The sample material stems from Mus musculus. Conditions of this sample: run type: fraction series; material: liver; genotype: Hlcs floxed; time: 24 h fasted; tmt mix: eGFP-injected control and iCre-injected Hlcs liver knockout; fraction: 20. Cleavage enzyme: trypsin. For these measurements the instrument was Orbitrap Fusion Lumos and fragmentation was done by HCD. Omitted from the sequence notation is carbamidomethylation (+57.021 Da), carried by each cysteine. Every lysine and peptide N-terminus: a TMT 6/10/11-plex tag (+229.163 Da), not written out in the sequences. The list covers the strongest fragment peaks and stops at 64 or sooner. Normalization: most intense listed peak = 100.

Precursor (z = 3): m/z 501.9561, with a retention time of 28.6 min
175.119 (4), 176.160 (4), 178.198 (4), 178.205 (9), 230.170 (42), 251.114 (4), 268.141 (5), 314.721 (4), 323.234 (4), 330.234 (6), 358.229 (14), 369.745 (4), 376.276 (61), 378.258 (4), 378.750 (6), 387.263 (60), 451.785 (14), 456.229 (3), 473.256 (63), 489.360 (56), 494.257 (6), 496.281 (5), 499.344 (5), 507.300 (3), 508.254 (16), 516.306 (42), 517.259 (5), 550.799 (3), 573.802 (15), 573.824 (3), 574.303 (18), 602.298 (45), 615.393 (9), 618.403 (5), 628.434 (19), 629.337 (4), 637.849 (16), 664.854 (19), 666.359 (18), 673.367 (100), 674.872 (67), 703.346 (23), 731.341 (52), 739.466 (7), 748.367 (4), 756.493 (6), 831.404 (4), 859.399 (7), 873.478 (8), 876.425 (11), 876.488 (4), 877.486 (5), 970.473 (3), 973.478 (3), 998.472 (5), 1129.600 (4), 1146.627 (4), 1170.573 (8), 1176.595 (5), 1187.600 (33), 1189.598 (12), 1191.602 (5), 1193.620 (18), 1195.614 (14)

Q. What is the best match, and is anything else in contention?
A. QDEEQRLK
Conf.: 99%
Other possibilities: -

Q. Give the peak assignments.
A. {"b2": 473.256, "y1": 376.276, "y4²⁺": 387.263, "y2": 489.360, "b4": 731.341, "b3": 602.298, "intact tag": 230.170, "y6²⁺": 516.306, "a4": 703.346, "y3-NH3": 628.434, "a3": 574.303, "b6²⁺": 508.254, "b1": 358.229, "y5²⁺": 451.785, "b5": 859.399, "a1": 330.234, "y4-NH3": 756.493, "y4-NH3²⁺": 378.750, "b6-NH3": 998.472, "parent-NH3³⁺": 496.281, "y7": 1146.627, "y3²⁺": 323.234, "y7-NH3": 1129.600, "y3-NH3²⁺": 314.721, "a5": 831.404, "y7²⁺": 573.824, "b2-NH3": 456.229, "y6-H2O²⁺": 507.300}

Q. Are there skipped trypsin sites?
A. 1 missed, following R6.

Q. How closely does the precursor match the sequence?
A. Against the calculated m/z of 501.9559, the error is +0.4 ppm.